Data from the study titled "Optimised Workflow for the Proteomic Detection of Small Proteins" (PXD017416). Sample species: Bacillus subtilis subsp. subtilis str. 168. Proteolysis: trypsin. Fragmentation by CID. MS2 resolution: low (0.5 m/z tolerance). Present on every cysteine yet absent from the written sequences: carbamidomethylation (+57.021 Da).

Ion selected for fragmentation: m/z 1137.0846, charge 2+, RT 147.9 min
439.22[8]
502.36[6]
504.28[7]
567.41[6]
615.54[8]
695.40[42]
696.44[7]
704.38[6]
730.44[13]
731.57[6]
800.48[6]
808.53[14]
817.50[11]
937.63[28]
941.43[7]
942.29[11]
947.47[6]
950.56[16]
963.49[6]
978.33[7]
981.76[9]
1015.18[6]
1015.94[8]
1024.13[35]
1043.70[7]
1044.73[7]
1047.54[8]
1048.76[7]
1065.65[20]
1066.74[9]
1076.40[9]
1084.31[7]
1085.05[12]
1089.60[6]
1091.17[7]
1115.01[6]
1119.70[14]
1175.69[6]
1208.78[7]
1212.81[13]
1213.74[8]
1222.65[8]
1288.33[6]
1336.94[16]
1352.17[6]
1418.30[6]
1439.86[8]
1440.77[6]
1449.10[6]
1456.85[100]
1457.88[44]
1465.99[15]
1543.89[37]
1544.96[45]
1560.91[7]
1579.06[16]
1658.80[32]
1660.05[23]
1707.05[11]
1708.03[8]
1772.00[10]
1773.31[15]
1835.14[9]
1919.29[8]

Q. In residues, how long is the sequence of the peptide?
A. Residues: 18.

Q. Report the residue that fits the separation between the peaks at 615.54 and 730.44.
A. Peak-to-peak difference 114.90; matches aspartate (D), residue mass 115.03.

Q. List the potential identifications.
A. ILFQLDSPFFQEIQQTYR (99%)

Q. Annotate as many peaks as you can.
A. 439.22 -> y3 | 502.36 -> b4 | 567.41 -> y4 | 615.54 -> b5 | 695.40 -> y5 | 696.44 -> y5+i | 730.44 -> b6 | 731.57 -> b6+i | 800.48 -> b7-17 | 808.53 -> y6 | 817.50 -> b7 | 937.63 -> y7 | 950.56 -> y15(2+) | 1015.18 -> y16-18(2+) | 1024.13 -> y16(2+) | 1043.70 -> b9-18 | 1044.73 -> b9-17 | 1047.54 -> y8-18 | 1065.65 -> y8 | 1066.74 -> y8+i | 1208.78 -> b10 | 1212.81 -> y9 | 1213.74 -> y9+i | 1336.94 -> b11 | 1439.86 -> y11-17 | 1440.77 -> y11-17+i | 1456.85 -> y11 | 1457.88 -> y11+i | 1465.99 -> b12 | 1543.89 -> y12 | 1544.96 -> y12+i | 1560.91 -> b13-18 | 1579.06 -> b13 | 1658.80 -> y13 | 1707.05 -> b14 | 1708.03 -> b14+i | 1772.00 -> y14 | 1835.14 -> b15

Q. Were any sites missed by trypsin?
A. It has none.

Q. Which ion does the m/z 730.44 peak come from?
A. The ion at m/z 730.44 is b6, corresponding to the first 6 residues (ILFQLD), charge 1+.

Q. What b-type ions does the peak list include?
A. b4, b5, b6, b7, b10, b11, b12, b13, b14 and b15.